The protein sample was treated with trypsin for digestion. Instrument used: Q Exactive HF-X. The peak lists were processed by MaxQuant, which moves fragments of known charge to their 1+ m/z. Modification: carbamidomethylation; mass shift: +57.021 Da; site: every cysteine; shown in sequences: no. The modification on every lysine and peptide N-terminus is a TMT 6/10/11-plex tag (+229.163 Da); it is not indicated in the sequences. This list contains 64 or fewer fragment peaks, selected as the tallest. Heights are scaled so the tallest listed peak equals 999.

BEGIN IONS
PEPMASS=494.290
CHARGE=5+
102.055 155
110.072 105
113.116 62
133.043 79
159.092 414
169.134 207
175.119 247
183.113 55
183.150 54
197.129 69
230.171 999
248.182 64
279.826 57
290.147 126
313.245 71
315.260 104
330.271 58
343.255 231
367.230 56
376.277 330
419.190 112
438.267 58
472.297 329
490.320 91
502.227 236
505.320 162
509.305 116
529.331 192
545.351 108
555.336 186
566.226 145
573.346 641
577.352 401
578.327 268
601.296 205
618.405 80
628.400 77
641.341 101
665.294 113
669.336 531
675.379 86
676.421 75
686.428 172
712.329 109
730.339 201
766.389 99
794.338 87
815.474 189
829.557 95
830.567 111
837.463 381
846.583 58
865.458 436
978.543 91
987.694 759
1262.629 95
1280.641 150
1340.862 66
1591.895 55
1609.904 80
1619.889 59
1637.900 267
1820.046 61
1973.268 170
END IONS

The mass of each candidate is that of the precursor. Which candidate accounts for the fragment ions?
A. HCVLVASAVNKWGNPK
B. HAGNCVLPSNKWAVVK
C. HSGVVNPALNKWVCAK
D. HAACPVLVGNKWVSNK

Option: D; peptide: HAACPVLVGNKWVSNK.

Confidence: 99%
Explained peaks: y1 (376.277); y2 (490.320); y3 (577.352); y4 (676.421); b1 (367.230); b2 (438.267); b3 (509.305); b4 (669.336); b5 (766.389); b6 (865.458); b7 (978.543); a4 (641.341); a6 (837.463); int GNK (529.331); int VGNK (628.400); Imm-H (110.072); Imm-C(cam) (133.043); Imm-W (159.092); tag ion (230.171)